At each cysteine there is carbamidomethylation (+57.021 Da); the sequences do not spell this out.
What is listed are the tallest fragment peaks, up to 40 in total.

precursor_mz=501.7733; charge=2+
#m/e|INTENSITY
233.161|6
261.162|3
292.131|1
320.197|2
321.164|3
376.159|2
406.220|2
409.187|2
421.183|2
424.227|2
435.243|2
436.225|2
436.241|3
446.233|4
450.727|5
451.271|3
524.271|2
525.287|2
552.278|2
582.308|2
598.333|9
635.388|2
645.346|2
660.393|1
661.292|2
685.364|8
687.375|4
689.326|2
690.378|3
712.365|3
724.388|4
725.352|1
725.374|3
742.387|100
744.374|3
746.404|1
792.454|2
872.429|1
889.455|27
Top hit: LFGSFIYR
P(correct): 0.99
Also possible: nothing close
Molecular formula: C50H71N11O11
Calculated mass: 1001.5335 Da
Share of listed intensity explained: 73%
Bonds covered: 5 of 7
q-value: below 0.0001
Residues whose order the peaks leave open: I6-R8
Fragment annotation: 233.161 = a2; 261.162 = b2; 292.131 = int. FGS; 436.225 = y7-H2O++; 451.271 = y3; 552.278 = b5; 598.333 = y4; 685.364 = y5; 724.388 = y6-H2O; 725.352 = y6-NH3; 742.387 = y6; 872.429 = y7-NH3; 889.455 = y7

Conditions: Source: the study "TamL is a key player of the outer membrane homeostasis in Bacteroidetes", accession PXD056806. Sample from Flavobacterium johnsoniae. The sample: medium: CYE medium. The protein sample was treated with trypsin for digestion. Acquired on timsTOF Pro.